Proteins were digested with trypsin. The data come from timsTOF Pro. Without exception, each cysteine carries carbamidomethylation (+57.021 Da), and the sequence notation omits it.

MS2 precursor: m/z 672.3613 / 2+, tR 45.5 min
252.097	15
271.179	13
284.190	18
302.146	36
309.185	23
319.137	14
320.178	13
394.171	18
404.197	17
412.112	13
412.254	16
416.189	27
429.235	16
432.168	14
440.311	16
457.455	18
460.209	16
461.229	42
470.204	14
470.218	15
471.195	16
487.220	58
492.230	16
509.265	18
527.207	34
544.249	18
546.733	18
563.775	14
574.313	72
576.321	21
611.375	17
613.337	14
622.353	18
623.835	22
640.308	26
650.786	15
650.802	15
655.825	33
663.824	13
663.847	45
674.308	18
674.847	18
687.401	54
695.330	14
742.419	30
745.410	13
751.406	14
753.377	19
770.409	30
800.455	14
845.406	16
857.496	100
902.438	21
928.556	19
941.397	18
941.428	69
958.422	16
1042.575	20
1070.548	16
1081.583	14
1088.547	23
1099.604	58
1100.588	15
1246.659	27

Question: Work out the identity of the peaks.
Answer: y(5) 461.229, y(6) +L 574.313, y(7) +L 687.401, y(9) +GL 857.496, y(11) +NA 1042.575, y(12) +G 1099.604, y(13) +F 1246.659, y(13) 2+ 623.835, b(3) +PFG 302.146, b(4) +N 416.189, b(5) +A 487.220, b(6) +G 544.249, b(8) +LL 770.409, y(12)-H2O 1081.583, b(5)-NH3 470.204, b(7)-NH3 640.308, b(8)-NH3 753.377, a(8) 742.419, p-NH3 2+ 663.847, int(FGN) 319.137

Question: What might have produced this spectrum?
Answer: PFGNAGLLLGEAGK (high)

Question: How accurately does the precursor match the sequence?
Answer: m/z (calc) = 672.3695; error = -12.2 ppm.

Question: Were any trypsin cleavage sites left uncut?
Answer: None were missed.